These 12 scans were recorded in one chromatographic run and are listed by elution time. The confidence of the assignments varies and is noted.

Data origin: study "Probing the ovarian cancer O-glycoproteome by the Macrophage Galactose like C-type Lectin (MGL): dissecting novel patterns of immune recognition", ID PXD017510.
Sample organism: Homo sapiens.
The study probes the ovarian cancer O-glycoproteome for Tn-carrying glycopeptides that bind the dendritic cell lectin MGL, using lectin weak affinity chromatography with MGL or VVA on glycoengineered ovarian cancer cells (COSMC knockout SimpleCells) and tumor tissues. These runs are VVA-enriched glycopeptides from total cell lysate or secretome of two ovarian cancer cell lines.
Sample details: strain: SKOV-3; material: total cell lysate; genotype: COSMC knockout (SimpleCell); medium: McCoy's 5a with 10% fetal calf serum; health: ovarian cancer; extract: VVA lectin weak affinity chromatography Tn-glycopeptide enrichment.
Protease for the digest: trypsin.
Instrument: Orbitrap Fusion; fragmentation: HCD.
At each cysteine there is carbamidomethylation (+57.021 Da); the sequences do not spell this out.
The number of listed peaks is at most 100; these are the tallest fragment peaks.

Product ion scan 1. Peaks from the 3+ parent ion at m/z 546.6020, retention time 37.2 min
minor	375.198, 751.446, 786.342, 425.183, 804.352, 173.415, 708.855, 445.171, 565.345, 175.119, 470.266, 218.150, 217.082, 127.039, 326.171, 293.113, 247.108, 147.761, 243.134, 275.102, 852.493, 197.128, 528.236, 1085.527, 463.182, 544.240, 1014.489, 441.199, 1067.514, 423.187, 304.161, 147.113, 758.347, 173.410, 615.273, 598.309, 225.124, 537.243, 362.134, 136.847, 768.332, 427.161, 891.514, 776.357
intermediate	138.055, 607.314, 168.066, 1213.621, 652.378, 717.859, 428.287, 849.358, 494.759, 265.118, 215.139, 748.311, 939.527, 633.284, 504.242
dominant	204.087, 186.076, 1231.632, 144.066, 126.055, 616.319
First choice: EYSTVSHPIAK, carrying O-linked sugar of composition HexNAc2 (+406.159 Da) at an undetermined site
Conf.: fairly high, 90%
What each peak is: 138.055 oxonium HexNAc fragment, 144.066 oxonium HexNAc fragment, 147.113 y1, 168.066 oxonium HexNAc-2H2O, 186.076 oxonium HexNAc-H2O, 204.087 oxonium HexNAc, 218.150 y2, 265.118 a2, 275.102 b2-H2O, 293.113 b2, 362.134 b3-H2O, 428.287 y4, 463.182 b4-H2O, 470.266 y9(2+), 565.345 y5, 616.319 Y0(2+), 652.378 y6, 717.859 Y1(2+), 751.446 y7, 776.357 a7, 786.342 b7-H2O, 804.352 b7, 852.493 y8, 939.527 y9, 1014.489 b9, 1067.514 b10-H2O, 1085.527 b10, 1231.632 Y0

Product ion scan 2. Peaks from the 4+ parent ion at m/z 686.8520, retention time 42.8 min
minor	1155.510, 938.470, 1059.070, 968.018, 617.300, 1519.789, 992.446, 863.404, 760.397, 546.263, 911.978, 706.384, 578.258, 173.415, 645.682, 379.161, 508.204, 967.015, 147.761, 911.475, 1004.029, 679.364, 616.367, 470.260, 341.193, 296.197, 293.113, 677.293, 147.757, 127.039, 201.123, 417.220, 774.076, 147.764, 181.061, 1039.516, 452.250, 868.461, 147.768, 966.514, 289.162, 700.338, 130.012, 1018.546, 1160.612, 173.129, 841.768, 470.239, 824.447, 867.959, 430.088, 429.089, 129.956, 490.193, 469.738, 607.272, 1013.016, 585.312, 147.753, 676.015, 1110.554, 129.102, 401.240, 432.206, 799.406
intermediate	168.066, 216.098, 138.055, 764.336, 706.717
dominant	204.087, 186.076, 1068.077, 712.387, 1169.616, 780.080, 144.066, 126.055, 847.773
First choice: VTLSSKPQALATPNKEEHGK plus O-linked sugar of composition HexNAc3 (+609.238 Da), site not determined
Conf.: fairly high, 90%
What each peak is: 129.102 y1-H2O, 138.055 oxonium HexNAc fragment, 144.066 oxonium HexNAc fragment, 168.066 oxonium HexNAc-2H2O, 173.129 a2, 186.076 oxonium HexNAc-H2O, 201.123 b2, 204.087 oxonium HexNAc, 296.197 b3-H2O, 341.193 y3, 401.240 b4, 469.738 y8(2+), 470.239 y4, 470.260 b5-H2O, 585.312 Y1(4+), 616.367 b6, 645.682 y18(3+), 679.364 y19(3+), 712.387 Y0(3+), 760.397 y14(2+), 780.080 Y1(3+), 824.447 y15(2+), 867.959 y16(2+), 868.461 y16(2+) iso1, 911.475 y17(2+), 911.978 y17(2+) iso1, 938.470 y8, 966.514 b18(2+), 967.015 b18(2+) iso1, 968.018 y18(2+), 1018.546 y19(2+), 1039.516 y9, 1068.077 Y0(2+), 1110.554 y10, 1169.616 Y1(2+), 1519.789 y14

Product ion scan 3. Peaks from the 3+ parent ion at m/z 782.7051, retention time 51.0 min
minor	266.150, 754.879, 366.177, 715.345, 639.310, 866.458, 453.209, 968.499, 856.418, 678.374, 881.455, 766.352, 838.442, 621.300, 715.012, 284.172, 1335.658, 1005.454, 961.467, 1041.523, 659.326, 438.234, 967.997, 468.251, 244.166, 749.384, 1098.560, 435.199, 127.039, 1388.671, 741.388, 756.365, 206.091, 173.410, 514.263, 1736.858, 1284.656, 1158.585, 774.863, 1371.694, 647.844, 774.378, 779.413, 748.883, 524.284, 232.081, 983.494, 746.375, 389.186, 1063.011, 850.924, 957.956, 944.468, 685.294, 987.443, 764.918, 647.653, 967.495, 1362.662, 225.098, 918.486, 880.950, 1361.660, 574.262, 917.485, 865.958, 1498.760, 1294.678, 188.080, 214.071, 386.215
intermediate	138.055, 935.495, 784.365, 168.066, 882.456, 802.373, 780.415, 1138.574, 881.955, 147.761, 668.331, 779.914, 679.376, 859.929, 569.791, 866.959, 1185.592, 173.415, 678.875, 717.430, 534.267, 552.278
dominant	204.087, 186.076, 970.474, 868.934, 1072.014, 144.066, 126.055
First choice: IDHSVSYPPGAVTEHK + O-linked sugar of composition HexNAc3 (+609.238 Da) (site open)
Conf.: fairly high, 90%
What each peak is: 138.055 oxonium HexNAc fragment, 144.066 oxonium HexNAc fragment, 168.066 oxonium HexNAc-2H2O, 186.076 oxonium HexNAc-H2O, 204.087 oxonium HexNAc, 225.098 internal-HS, 284.172 y2, 366.177 b3, 435.199 b4-H2O, 453.209 b4, 468.251 y9(2+), 514.263 y4, 524.284 a5, 534.267 b5-H2O, 552.278 b5, 621.300 b6-H2O, 639.310 b6, 741.388 y7, 754.879 y14(2+), 774.378 a7, 784.365 b7-H2O, 802.373 b7, 838.442 y8, 868.934 Y0(2+), 917.485 y9-H2O, 918.486 y9-H2O iso1, 935.495 y9, 970.474 Y1(2+), 1098.560 y10, 1185.592 y11, 1284.656 y12, 1371.694 y13, 1736.858 Y0

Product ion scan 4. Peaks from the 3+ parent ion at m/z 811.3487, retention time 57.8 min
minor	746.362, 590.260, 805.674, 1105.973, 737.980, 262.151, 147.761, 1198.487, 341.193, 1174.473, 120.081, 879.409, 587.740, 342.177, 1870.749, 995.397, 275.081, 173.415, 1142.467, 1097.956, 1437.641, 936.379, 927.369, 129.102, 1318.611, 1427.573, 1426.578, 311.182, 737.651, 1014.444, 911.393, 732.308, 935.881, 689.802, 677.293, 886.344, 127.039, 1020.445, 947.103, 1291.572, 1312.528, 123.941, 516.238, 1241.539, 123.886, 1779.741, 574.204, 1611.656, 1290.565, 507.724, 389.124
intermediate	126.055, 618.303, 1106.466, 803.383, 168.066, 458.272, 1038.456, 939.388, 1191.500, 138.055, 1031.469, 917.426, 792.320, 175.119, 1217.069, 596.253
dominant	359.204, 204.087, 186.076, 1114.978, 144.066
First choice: KTCAESDFVCNNGQCVPSR + O-linked sugar of composition HexNAc1 (+203.079 Da) (site open)
Conf.: fairly high, 90%
What each peak is: 120.081 immonium F, 138.055 oxonium HexNAc fragment, 144.066 oxonium HexNAc fragment, 168.066 oxonium HexNAc-2H2O, 175.119 y1, 186.076 oxonium HexNAc-H2O, 204.087 oxonium HexNAc, 262.151 y2, 275.081 internal-CN, 341.193 y3-H2O, 342.177 y3-NH3, 359.204 y3, 389.124 internal-CNN, 458.272 y4, 507.724 y9-NH3(2+), 516.238 y9(2+), 587.740 y10-NH3(2+), 590.260 b5, 596.253 y10(2+), 618.303 y5, 677.293 b6, 746.362 y6, 792.320 b7, 803.383 y7, 886.344 b15(2+), 911.393 y16-H2O(2+), 917.426 y8, 927.369 b16-NH3(2+), 935.881 b16(2+), 936.379 b16(2+) iso1, 939.388 b8, 1014.444 y9-NH3, 1020.445 b9-H2O, 1031.469 y9, 1038.456 b9, 1114.978 Y0(2+), 1174.473 y10-NH3, 1191.500 y10, 1198.487 b10, 1290.565 y11, 1291.572 y11 iso1, 1312.528 b11, 1426.578 b12, 1427.573 b12 iso1, 1437.641 y12, 1611.656 b14, 1870.749 b16

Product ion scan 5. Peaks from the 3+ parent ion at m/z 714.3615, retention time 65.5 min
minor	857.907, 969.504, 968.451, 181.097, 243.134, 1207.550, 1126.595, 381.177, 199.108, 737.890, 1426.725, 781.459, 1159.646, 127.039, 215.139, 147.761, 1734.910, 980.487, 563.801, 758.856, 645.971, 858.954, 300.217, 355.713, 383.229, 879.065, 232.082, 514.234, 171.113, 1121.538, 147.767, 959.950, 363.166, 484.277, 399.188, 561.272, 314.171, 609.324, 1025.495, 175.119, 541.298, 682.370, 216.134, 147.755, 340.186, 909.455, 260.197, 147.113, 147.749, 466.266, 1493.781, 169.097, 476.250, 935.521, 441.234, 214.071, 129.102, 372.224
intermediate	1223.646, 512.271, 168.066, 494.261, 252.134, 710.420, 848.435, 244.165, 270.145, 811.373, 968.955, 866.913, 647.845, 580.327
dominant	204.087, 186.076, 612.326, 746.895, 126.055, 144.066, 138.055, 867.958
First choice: LEPTAPPTM[Oxidation]APGLAQPK plus O-linked sugar of composition HexNAc2 (+406.159 Da), site not determined
Conf.: fairly high, 90%
What each peak is: 129.102 y1-H2O, 138.055 oxonium HexNAc fragment, 144.066 oxonium HexNAc fragment, 147.113 y1, 168.066 oxonium HexNAc-2H2O, 169.097 internal-AP, 171.113 internal-GL, 181.097 internal-PT-H2O, 186.076 oxonium HexNAc-H2O, 199.108 internal-PT, 204.087 oxonium HexNAc, 215.139 a2, 243.134 b2, 244.165 y2, 252.134 internal-PTA-H2O, 270.145 internal-PTA, 340.186 b3, 355.713 y7(2+), 372.224 y3, 399.188 internal-EPTA, 441.234 b4, 484.277 a5, 494.261 b5-H2O, 512.271 b5, 514.234 internal-PPTM[Oxidation]A, 563.801 y11(2+), 580.327 y12-CH4SO(2+), 609.324 b6, 612.326 y12(2+), 647.845 y13(2+), 710.420 y7, 737.890 y15-H2O(2+), 746.895 y15(2+), 781.459 y8, 867.958 Y0(2+), 969.504 Y1(2+), 1025.495 b10, 1126.595 y11, 1159.646 y12-CH4SO, 1223.646 y12, 1734.910 Y0

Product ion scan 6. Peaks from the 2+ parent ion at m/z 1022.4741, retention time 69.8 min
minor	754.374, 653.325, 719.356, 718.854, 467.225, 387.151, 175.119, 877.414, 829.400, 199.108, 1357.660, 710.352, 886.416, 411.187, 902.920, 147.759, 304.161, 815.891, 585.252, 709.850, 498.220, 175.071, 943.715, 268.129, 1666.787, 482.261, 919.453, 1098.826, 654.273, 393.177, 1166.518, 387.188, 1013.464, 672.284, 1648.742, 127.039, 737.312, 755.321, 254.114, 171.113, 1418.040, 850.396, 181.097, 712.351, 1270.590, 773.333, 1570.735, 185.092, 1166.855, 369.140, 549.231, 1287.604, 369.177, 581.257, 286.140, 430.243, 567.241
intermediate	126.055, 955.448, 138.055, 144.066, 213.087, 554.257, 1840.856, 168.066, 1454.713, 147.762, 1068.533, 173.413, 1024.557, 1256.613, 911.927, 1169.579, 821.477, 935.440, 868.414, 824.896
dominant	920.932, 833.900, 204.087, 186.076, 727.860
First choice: SSPDPTSTLSNTVSYER with O-linked sugar of composition HexNAc1 (+203.079 Da); the site is not settled
Conf.: fairly high, 90%
What each peak is: 138.055 oxonium HexNAc fragment, 144.066 oxonium HexNAc fragment, 168.066 oxonium HexNAc-2H2O, 171.113 internal-PT-CO, 175.071 b2, 175.119 y1, 181.097 internal-PT-H2O, 185.092 internal-SP, 186.076 oxonium HexNAc-H2O, 199.108 internal-PT, 204.087 oxonium HexNAc, 213.087 internal-PD, 254.114 b3-H2O, 268.129 internal-PTS-H2O, 286.140 internal-PTS, 304.161 y2, 369.140 b4-H2O, 387.151 b4, 387.188 internal-PTST, 411.187 internal-PDPT, 467.225 y3, 498.220 internal-PDPTS, 554.257 y4, 567.241 b6-H2O, 585.252 b6, 653.325 y5, 654.273 b7-H2O, 672.284 b7, 718.854 y13-H2O(2+), 719.356 y13-H2O(2+) iso1, 727.860 y13(2+), 754.374 y6, 755.321 b8-H2O, 773.333 b8, 824.896 y15-H2O(2+), 833.900 y15(2+), 868.414 y7, 877.414 y16(2+), 886.416 b9, 920.932 Y0(2+), 955.448 y8, 1068.533 y9, 1169.579 y10, 1256.613 y11, 1270.590 b13-NH3, 1287.604 b13, 1357.660 y12, 1454.713 y13, 1648.742 b16-H2O, 1666.787 y15, 1840.856 Y0

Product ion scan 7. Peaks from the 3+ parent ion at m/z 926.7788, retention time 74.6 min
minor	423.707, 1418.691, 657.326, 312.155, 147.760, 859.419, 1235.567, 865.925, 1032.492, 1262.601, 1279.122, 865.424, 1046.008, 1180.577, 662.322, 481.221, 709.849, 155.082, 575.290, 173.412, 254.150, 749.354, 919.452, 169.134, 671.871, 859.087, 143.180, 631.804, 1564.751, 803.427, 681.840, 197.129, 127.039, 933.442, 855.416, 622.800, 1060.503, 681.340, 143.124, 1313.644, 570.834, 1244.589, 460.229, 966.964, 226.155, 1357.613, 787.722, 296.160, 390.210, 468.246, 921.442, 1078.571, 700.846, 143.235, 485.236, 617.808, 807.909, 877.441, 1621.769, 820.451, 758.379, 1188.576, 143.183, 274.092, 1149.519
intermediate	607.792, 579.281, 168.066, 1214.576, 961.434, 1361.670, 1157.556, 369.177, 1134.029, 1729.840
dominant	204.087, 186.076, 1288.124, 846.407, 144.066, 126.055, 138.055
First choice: AGSPTAPVHDESLVGPVDPSSGQQSR with O-linked sugar of composition HexNAc1 (+203.079 Da) (unlocalised)
Conf.: fairly high, 90%
What each peak is: 138.055 oxonium HexNAc fragment, 144.066 oxonium HexNAc fragment, 155.082 internal-GP, 168.066 oxonium HexNAc-2H2O, 169.134 internal-PV-CO, 186.076 oxonium HexNAc-H2O, 197.129 internal-PV, 204.087 oxonium HexNAc, 254.150 internal-VGP, 312.155 internal-PVD, 369.177 internal-GPVD, 390.210 y3, 423.707 y8(2+), 481.221 y9(2+), 485.236 b6, 575.290 y5, 579.281 y11(2+), 607.792 y12(2+), 622.800 b13-H2O(2+), 631.804 b13(2+), 657.326 y13(2+), 662.322 y6, 681.340 b14(2+), 681.840 b14(2+) iso1, 700.846 b15-H2O(2+), 709.849 b15(2+), 749.354 y7, 758.379 b16(2+), 807.909 b17(2+), 846.407 y8, 859.087 Y0(3+), 859.419 Y0(3+) iso1, 865.424 b18(2+), 865.925 b18(2+) iso1, 933.442 b10, 961.434 y9, 1046.008 y20(2+), 1060.503 y10, 1149.519 b12, 1157.556 y11, 1180.577 y23(2+), 1214.576 y12, 1244.589 b13-H2O, 1262.601 b13, 1288.124 Y0(2+), 1313.644 y13, 1361.670 b14, 1418.691 b15, 1729.840 b18

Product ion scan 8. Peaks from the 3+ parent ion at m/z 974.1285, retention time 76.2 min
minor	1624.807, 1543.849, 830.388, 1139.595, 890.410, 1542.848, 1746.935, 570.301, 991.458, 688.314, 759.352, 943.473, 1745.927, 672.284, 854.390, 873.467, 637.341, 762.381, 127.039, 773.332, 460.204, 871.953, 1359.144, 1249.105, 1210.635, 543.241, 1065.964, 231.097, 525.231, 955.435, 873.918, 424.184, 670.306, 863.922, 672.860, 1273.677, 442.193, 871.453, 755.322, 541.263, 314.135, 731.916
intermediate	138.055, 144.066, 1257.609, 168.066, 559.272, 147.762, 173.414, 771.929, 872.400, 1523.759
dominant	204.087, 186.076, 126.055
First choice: TETGATETVTPSEAPVLAAEPEADK and O-linked sugar of composition HexNAc2 (+406.159 Da), position not fixed by the fragments
Conf.: fairly high, 90%
What each peak is: 138.055 oxonium HexNAc fragment, 144.066 oxonium HexNAc fragment, 168.066 oxonium HexNAc-2H2O, 186.076 oxonium HexNAc-H2O, 204.087 oxonium HexNAc, 231.097 b2, 314.135 b3-H2O, 442.193 b5-H2O, 460.204 b5, 541.263 y5-H2O, 543.241 b6-H2O, 559.272 y5, 570.301 y11(2+), 670.306 y6-H2O, 672.284 b7-H2O, 688.314 y6, 759.352 y7, 762.381 y15(2+), 773.332 b8-H2O, 830.388 y8, 872.400 b9-H2O, 890.410 b9, 943.473 y9, 991.458 b10, 1139.595 y11, 1210.635 y12, 1257.609 Y0(2+), 1359.144 Y1(2+), 1523.759 y15, 1624.807 y16

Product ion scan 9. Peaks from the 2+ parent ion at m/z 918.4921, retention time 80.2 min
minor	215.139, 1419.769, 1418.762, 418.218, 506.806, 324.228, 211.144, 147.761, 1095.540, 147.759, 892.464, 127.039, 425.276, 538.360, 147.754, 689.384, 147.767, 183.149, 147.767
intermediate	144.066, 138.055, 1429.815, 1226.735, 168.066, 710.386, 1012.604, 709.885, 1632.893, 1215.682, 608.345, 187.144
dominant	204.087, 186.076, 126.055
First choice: none found

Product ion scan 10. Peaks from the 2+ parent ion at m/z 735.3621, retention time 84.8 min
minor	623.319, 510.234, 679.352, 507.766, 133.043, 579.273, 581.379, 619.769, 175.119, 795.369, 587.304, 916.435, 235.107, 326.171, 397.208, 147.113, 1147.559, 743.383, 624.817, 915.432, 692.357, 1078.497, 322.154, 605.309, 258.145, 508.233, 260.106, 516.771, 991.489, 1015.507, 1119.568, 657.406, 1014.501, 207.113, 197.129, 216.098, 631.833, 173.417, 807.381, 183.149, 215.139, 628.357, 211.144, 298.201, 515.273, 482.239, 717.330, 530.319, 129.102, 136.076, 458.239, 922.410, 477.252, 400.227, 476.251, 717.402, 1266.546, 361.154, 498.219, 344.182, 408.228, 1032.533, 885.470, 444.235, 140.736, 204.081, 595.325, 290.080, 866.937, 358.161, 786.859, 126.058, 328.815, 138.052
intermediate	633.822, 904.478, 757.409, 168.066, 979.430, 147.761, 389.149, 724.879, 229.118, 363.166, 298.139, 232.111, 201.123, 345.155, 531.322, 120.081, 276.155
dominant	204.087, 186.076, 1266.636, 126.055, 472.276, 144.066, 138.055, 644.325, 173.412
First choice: FS[Glycan:O-HexNAc1]QFLGDPVEK
Conf.: fairly high, 90%
Error: +0.7 ppm; Protein's organism: Homo sapiens
What each peak is: 120.081 immonium F, 129.102 y1-H2O, 138.055 oxonium HexNAc fragment, 144.066 oxonium HexNAc fragment, 147.113 y1, 168.066 oxonium HexNAc-2H2O, 186.076 oxonium HexNAc-H2O, 197.129 internal-PV, 201.123 internal-VE-CO, 204.087 oxonium HexNAc, 207.113 a2, 216.098 internal-SQ, 229.118 internal-VE, 235.107 b2, 258.145 y2-H2O, 276.155 y2, 326.171 internal-PVE, 345.155 b3-H2O, 363.166 b3, 472.276 y4, 476.251 internal-SQFL, 482.239 a4, 507.766 y9-H2O(2+), 510.234 b4, 516.771 y9(2+), 587.304 y5, 595.325 a5, 605.309 b5-H2O, 623.319 b5, 633.822 Y0(2+), 644.325 y6, 757.409 y7, 795.369 b7, 904.478 y8, 991.489 b9, 1015.507 y9-NH3, 1032.533 y9, 1119.568 y10, 1266.636 Y0

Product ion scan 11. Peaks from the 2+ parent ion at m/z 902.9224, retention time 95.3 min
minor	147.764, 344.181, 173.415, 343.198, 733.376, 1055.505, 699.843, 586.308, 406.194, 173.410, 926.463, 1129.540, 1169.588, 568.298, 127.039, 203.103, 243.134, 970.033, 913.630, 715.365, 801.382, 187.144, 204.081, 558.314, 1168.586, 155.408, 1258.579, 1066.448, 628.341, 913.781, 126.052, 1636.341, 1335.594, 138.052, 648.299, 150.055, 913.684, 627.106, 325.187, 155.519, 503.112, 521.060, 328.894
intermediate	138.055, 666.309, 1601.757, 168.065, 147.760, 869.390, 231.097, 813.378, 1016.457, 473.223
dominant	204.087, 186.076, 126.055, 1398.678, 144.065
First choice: TEIELFPYSGDK with O-linked sugar of composition HexNAc2 (+406.159 Da); the site is not settled
Conf.: fairly high, 90%
What each peak is: 138.055 oxonium HexNAc fragment, 144.065 oxonium HexNAc fragment, 168.065 oxonium HexNAc-2H2O, 186.076 oxonium HexNAc-H2O, 203.103 a2, 204.087 oxonium HexNAc, 231.097 b2, 243.134 internal-EI, 344.181 b3, 406.194 y4, 473.223 b4, 558.314 a5, 568.298 b5-H2O, 586.308 b5, 648.299 y6-H2O, 666.309 y6, 699.843 Y0(2+), 715.365 b6-H2O, 733.376 b6, 801.382 Y1(2+), 813.378 y7, 926.463 y8, 1055.505 y9, 1168.586 y10, 1398.678 Y0, 1601.757 Y1

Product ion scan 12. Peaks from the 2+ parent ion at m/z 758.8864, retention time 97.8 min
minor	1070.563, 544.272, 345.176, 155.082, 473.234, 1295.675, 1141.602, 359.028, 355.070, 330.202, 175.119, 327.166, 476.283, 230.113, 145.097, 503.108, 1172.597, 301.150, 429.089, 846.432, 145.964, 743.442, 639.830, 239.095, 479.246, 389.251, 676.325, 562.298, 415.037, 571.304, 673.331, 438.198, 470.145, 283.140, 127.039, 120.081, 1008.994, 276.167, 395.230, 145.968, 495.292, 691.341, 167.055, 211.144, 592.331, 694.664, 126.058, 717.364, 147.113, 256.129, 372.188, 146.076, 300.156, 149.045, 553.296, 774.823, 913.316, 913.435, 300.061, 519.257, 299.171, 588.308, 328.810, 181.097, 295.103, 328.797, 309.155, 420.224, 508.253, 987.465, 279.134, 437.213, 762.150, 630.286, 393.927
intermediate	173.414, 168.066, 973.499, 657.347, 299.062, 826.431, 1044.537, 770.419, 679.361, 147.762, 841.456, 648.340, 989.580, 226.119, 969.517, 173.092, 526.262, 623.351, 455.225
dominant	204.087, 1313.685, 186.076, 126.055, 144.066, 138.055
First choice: ATATQAFFSITR with O-linked sugar of composition HexNAc1 (+203.079 Da); the site is not settled
Conf.: fairly high, 90%
What each peak is: 120.081 immonium F, 138.055 oxonium HexNAc fragment, 144.066 oxonium HexNAc fragment, 145.097 a2, 155.082 b2-H2O, 168.066 oxonium HexNAc-2H2O, 173.092 b2, 175.119 y1, 186.076 oxonium HexNAc-H2O, 204.087 oxonium HexNAc, 226.119 b3-H2O, 230.113 internal-TQ, 276.167 y2, 283.140 internal-ATQ-H2O, 301.150 internal-ATQ, 327.166 b4-H2O, 345.176 b4, 372.188 internal-ATQA, 389.251 y3, 455.225 b5-H2O, 473.234 b5, 476.283 y4, 526.262 b6-H2O, 544.272 b6, 562.298 y10-H2O(2+), 571.304 y10(2+), 623.351 y5, 657.347 Y0(2+), 673.331 b7-H2O, 691.341 b7, 770.419 y6, 841.456 y7, 969.517 y8, 1070.563 y9, 1141.602 y10, 1313.685 Y0